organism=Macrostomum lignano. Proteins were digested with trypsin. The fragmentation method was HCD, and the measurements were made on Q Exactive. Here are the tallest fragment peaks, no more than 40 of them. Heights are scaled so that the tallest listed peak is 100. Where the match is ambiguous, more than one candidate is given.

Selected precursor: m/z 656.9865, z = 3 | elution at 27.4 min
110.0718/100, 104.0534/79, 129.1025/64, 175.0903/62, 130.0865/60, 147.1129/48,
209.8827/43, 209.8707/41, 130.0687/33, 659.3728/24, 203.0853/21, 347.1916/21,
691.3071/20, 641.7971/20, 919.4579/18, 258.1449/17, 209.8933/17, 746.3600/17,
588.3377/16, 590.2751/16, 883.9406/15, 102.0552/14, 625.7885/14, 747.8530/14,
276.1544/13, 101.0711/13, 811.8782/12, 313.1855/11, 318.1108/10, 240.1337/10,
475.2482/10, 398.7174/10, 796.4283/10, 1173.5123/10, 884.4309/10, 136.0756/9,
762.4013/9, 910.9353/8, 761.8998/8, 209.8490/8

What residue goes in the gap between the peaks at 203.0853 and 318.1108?
The interval measures 115.0255 and matches aspartate (D), residue mass 115.0269.

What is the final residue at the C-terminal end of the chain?
Lysine, i.e. K.

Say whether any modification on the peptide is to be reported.
Nope.

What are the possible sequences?
MADELRAEQEHALQAEK [near certain]

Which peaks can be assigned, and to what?
110.0718 H immonium
104.0534 M immonium
129.1025 y1-H2O
175.0903 a2
130.0865 y1-NH3
147.1129 y1
130.0687 y2-NH3²⁺
659.3728 y6
203.0853 b2
347.1916 y3
691.3071 b12²⁺
919.4579 y16²⁺
258.1449 y2-H2O
588.3377 y5
883.9406 y15²⁺
102.0552 E immonium
747.8530 b13²⁺
276.1544 y2
101.0711 Q immonium
811.8782 b14²⁺
313.1855 int ALQ
318.1108 b3
475.2482 y4
398.7174 y7²⁺
796.4283 y7
1173.5123 b10
762.4013 y13²⁺ M+1
910.9353 y16-NH3²⁺
761.8998 y13²⁺